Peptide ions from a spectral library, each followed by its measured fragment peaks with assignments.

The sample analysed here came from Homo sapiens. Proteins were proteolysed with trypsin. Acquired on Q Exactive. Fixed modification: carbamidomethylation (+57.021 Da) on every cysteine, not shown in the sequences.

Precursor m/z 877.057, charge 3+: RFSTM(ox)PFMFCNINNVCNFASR
144.063=7
158.427=2
159.090=3
160.624=3
160.636=4
171.076=3
175.118=4 y1
179.563=3
197.746=3
208.700=3
225.123=5
242.148=10
262.151=8 y2
275.080=7 internal-CN
284.136=5
296.426=3
308.088=9
311.139=5 b5-H2O++
333.189=7 y3
368.087=4
383.284=4
428.212=12
442.208=4 b7++
468.618=4
480.259=6 y4
524.523=4
581.265=5 b9++
594.301=10 y5
639.292=50 b5
657.888=5
667.324=5
695.841=5
754.328=52 y6
798.411=5
833.414=5
847.402=7
853.391=21 y7
861.462=6
878.957=19
879.218=6
883.413=18 b7
886.433=6
905.420=8
913.447=10
954.480=6
967.438=22 y8
973.480=6
1014.452=38 b8
1064.466=7 y9-NH3
1081.483=100 y9
1133.553=6
1147.063=7
1161.523=11 b9
1163.539=6
1194.557=7 y10
1196.640=19
1257.141=17
1435.605=6 b11
Est. probability: 99%